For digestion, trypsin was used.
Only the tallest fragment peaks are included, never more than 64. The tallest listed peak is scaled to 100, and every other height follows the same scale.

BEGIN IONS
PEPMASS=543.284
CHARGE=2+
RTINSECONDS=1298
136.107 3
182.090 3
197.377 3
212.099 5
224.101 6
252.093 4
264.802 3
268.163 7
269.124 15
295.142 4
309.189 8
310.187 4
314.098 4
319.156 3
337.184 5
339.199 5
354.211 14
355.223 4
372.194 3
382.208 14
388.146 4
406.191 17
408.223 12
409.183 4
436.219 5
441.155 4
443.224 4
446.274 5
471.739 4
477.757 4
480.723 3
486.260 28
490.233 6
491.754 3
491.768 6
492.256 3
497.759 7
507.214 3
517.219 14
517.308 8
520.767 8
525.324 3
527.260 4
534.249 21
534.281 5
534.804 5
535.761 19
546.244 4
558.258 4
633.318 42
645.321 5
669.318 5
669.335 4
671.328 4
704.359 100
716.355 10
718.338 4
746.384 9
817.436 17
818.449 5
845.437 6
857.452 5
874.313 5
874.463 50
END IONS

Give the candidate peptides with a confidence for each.
[+57.0215]-GPGLAVQSGDK
Certainty: high

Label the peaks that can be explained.
ion	m/z
b2	212.099
internal-PGL	268.163
b3	269.124
y3	319.156
internal-PGLA	339.199
a4	354.211
b4	382.208
internal-QSGD	388.146
y4	406.191
y10^2	486.260
y5-NH3	517.219
y5	534.249
precursor-H2O^2	534.281
y6	633.318
y7	704.359
y8	817.436
y9	874.463

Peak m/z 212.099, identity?
That's b2 at m/z 212.099, in other words the first 2 residues (GP), charge 1+.

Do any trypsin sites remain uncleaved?
No site was missed.

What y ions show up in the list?
y3, y4, y5, y6, y7, y8, y9 and y10.